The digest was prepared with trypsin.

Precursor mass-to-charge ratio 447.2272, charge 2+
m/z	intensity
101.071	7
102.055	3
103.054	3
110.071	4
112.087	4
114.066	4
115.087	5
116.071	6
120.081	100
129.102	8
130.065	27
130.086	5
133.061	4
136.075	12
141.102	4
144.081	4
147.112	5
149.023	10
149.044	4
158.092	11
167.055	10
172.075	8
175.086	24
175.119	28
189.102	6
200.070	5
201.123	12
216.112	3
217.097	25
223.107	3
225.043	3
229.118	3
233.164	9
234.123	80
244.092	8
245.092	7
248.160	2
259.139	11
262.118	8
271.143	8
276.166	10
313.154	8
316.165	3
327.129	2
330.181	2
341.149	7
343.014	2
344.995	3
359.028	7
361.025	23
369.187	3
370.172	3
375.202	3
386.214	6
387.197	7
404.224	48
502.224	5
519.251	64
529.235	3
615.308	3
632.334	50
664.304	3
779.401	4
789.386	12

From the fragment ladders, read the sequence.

Neutral mass 892.440 Da (precursor m/z 447.2272, 2+).

Start at 19.018 (water plus a proton) and follow the y series from the C-terminus:
y1 175.119: +156.101 = R
y2 276.166: +101.047 = T
y3 404.224: +128.058 = Q
y4 519.251: +115.027 = D
y5 632.334: +113.083 = L/I
y6 779.401: +147.067 = F
From: last y ion; to: whole peptide (MH+); difference: 114.05 = N

b ions: N-terminus first, starting mass one proton (1.007):
b2 262.118: +261.111 = perhaps F + N (order unknown)
b3 375.202: +113.084 = L/I

Assigned peptide NFIDQTR, theoretical mass 892.440 Da. These steps cannot tell L from I.

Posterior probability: 0.99
Peak labels: 101.071 = imm(Q); 112.087 = imm(R-NH3); 120.081 = imm(F); 158.092 = y1-NH3; 175.119 = y1; 201.123 = internal ID-CO; 229.118 = internal ID; 234.123 = a2; 244.092 = internal DQ; 245.092 = b2-NH3; 259.139 = y2-NH3; 262.118 = b2; 276.166 = y2; 375.202 = b3; 386.214 = y3-H2O; 387.197 = y3-NH3; 404.224 = y3; 502.224 = y4-NH3; 519.251 = y4; 615.308 = y5-NH3; 632.334 = y5; 779.401 = y6